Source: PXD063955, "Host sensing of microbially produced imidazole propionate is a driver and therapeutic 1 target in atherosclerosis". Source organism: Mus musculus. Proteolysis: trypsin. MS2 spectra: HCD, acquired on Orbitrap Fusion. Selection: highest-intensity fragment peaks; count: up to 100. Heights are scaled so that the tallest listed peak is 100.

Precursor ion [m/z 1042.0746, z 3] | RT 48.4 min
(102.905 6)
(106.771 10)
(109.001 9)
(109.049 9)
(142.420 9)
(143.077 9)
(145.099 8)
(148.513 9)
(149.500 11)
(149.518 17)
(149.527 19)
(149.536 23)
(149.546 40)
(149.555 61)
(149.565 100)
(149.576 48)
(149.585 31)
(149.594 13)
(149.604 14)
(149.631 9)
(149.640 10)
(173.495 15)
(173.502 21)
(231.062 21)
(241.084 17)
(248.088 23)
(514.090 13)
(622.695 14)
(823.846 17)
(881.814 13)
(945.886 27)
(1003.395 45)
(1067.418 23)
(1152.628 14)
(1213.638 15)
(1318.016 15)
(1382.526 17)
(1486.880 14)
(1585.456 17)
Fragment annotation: 248.088: y2 +DN, 823.846: b13++, 945.886: b15++ +ED, 1003.395: b16++ +D, 1067.418: b17++ +Q, 1318.016: b21++, 1382.526: b22++ +E, 231.062: y2-NH3
Peptide: SREEEEEDEERLDEDDQNEEEEIDN
Reliability: 0.90
Other candidates: none
Mods: none
Chemical formula: C120H182N34O64
Calculated mass: 3123.2032 Da
Share of listed intensity explained: 23%
Cleavages seen: 7 of 24
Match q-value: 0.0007
Observed mass: 3123.202 Da
Order not fixed by the main ion series: S1-D13, E14-D15, N18-E21, D24-N25